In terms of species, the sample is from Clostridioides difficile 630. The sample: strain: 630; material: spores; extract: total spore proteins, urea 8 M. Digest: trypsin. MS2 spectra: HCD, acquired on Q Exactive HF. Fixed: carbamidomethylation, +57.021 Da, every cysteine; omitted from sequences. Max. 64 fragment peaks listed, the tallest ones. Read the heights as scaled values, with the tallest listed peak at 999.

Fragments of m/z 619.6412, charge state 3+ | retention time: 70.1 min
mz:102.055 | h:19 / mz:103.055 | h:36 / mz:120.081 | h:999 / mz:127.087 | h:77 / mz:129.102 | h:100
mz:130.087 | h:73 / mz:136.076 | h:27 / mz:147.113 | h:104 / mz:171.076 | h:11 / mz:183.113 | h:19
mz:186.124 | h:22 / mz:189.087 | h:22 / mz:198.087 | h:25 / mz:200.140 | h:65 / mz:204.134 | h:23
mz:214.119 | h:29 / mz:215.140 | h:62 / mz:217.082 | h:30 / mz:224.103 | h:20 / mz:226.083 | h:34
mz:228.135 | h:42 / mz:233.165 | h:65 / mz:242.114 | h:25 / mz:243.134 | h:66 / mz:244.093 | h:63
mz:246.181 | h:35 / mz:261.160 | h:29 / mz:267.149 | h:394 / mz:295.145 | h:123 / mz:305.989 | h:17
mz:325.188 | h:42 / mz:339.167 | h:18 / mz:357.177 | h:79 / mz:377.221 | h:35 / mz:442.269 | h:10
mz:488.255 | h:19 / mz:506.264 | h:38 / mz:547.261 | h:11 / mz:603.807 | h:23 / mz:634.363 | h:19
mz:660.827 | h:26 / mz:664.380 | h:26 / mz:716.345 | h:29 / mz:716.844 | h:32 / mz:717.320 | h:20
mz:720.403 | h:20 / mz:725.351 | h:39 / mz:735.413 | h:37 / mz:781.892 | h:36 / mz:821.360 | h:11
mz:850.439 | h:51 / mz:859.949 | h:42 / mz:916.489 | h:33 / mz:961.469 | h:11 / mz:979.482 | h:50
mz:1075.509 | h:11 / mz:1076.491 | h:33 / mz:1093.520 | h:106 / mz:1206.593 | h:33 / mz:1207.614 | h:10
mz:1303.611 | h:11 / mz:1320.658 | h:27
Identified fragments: immonium E at 102.055, immonium F at 120.081, y1-H2O at 129.102, y1-NH3 at 130.087, y1 at 147.113, internal DT-CO at 189.087, internal NL-CO at 200.140, internal IE-CO at 215.140, internal DT at 217.082, internal EN-H2O at 226.083, internal NL at 228.135, internal FI-CO at 233.165, internal IE at 243.134, internal EN at 244.093, y2 at 246.181, internal FI at 261.160, a2 at 267.149, b2 at 295.145, internal IEN-H2O at 339.167, internal IEN at 357.177, y3 at 377.221, y4-H2O at 488.255, y4 at 506.264, y9 2+ at 547.261, y10 2+ at 603.807, y5 at 634.363, y11 2+ at 660.827, y12-H2O 2+ at 716.345, y12-NH3 2+ at 716.844, y12 2+ at 725.351, y6 at 735.413, y13 2+ at 781.892, y7 at 850.439, y8-H2O at 961.469, y8 at 979.482, y9-H2O at 1075.509, y9-NH3 at 1076.491, y9 at 1093.520, y10 at 1206.593, y11-NH3 at 1303.611, y11 at 1320.658
Candidates:
1. FFIENLNEDTKEMVK, 99%
Modified residues: none
Elemental formula: C83H129N19O27S
Share of listed intensity explained: 85%
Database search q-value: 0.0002
Protein: Vitamin B12-dependent ribonucleotide reductase (CD630_12610, Q18BC3)
Residues: 492-506
Organism: Clostridioides difficile
Neutral mass: 1855.902 Da